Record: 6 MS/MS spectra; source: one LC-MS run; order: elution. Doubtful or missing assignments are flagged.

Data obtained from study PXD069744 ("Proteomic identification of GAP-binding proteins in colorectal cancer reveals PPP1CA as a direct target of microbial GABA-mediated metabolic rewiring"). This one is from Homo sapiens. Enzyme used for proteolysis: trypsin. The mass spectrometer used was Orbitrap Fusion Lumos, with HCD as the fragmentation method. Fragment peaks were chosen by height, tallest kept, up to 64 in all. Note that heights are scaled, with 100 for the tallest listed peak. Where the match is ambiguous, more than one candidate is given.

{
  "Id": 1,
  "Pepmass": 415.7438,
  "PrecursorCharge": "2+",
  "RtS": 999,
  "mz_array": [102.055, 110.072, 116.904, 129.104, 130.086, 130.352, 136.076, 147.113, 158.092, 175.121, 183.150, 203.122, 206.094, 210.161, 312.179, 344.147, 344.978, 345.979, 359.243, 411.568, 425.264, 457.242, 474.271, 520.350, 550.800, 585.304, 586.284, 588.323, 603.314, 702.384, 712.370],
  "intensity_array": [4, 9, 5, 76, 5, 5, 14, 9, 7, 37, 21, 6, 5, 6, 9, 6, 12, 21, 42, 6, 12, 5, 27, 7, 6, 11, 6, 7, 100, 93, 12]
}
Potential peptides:
1) KVEDLAR | highly likely, 95%
Mods: none; Elemental formula: C35H63N11O12; Monoisotopic mass: 829.4658 Da; Precursor error: +8.8 ppm; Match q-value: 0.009; Observed mass: 829.473 Da
Peak assignments: 603.314 -> y5; 702.384 -> y6; 359.243 -> y3; 175.121 -> y1; 474.271 -> y4; 585.304 -> y5-H2O; 158.092 -> y1-NH3; 344.147 -> int. VED; 210.161 -> b2-H2O; 586.284 -> y5-NH3; 457.242 -> y4-NH3; 102.055 -> immonium E

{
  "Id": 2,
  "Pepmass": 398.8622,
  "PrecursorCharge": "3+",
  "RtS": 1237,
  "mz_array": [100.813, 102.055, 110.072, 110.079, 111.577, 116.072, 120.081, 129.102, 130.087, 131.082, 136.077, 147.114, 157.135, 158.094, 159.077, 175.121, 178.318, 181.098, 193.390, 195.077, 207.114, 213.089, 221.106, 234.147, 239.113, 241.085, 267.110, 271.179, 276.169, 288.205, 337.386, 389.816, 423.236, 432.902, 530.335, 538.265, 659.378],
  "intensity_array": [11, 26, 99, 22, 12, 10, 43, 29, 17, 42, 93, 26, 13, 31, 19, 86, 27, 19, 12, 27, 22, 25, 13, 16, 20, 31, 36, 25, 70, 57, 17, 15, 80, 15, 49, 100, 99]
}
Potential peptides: not identified
Observed mass: 1193.565 Da

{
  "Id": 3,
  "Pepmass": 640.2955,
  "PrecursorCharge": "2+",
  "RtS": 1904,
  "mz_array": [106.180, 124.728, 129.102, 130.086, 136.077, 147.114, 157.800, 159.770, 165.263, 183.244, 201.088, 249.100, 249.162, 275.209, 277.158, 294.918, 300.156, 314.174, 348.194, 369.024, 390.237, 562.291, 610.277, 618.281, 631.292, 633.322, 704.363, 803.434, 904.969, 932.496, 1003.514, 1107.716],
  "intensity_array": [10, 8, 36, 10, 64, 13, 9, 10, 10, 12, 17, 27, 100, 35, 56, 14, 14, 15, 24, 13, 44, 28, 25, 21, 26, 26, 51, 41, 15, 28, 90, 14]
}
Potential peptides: no reliable match
Observed mass: 1278.576 Da

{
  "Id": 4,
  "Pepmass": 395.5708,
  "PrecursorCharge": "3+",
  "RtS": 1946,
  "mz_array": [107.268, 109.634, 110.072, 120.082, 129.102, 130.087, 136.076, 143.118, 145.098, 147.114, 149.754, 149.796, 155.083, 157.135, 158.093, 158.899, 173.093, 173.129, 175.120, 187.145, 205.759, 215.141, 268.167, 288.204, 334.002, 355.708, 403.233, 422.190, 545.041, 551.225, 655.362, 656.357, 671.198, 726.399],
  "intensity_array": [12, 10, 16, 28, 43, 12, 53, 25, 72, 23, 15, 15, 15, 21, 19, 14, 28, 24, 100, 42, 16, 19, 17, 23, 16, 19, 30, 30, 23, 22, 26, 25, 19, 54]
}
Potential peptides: unknown
Observed mass: 1183.691 Da

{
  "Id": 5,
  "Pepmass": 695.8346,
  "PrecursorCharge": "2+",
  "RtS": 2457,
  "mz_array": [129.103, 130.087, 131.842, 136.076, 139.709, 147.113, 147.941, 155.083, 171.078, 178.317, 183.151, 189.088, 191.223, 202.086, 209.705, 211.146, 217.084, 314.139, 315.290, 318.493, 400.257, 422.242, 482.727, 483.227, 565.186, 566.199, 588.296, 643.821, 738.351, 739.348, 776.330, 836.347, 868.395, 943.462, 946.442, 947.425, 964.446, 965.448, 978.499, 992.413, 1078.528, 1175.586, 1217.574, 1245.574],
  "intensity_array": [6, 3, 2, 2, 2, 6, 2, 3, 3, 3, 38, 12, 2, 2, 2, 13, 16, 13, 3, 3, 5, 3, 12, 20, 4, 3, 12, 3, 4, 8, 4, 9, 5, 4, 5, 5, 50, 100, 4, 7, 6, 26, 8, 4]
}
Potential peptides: unidentified
Observed mass: 1389.655 Da

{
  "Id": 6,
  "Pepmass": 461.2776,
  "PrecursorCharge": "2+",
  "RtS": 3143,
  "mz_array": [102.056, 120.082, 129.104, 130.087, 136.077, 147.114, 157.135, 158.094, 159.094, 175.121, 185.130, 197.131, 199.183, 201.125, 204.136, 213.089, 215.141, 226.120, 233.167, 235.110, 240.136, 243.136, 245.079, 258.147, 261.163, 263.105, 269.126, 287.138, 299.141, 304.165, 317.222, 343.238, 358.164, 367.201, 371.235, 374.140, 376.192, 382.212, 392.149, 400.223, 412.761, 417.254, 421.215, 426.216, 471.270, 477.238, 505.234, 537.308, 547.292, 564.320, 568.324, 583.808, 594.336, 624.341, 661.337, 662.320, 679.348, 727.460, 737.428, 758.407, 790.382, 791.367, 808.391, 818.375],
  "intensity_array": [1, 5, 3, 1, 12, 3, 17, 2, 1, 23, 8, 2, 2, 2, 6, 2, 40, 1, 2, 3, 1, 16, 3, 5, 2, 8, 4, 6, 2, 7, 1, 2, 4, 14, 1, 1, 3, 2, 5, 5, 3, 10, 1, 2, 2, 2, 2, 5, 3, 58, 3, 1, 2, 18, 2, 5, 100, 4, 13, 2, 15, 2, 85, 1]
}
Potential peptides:
1) AIEKLYGK | less likely, 35%
2) another sequence or form | more likely than not, 65%
Observed mass: 920.541 Da
Peak assignments: 157.135 -> a2; 367.201 -> y3; 737.428 -> y6; 136.077 -> immonium Y; 185.130 -> b2; 204.136 -> y2; 147.114 -> y1; 129.104 -> y1-H2O; 102.056 -> immonium E; 130.087 -> y1-NH3
Probably mixed in: IEDFLER, 2+, precursor 461.24. Ions: 175.121 -> y1; 243.136 -> b2; 304.165 -> y2; 358.164 -> b3; 505.234 -> b4; 564.320 -> y4; 679.348 -> y5; 808.391 -> y6